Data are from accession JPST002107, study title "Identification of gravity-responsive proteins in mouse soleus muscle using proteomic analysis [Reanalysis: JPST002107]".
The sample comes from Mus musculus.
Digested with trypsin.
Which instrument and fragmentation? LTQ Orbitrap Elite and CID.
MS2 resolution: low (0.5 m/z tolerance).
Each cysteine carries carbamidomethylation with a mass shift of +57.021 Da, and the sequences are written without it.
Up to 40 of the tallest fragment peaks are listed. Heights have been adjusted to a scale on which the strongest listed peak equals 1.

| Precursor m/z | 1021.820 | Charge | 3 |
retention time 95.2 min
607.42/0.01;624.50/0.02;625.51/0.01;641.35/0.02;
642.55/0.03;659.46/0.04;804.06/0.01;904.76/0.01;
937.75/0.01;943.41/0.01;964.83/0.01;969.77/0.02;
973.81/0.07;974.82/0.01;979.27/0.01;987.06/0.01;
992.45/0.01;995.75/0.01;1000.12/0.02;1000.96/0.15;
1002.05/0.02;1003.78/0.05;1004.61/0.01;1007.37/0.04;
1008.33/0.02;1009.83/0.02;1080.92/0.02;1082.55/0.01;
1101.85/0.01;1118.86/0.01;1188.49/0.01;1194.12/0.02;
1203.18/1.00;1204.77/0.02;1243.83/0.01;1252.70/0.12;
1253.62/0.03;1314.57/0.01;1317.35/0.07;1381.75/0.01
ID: unidentified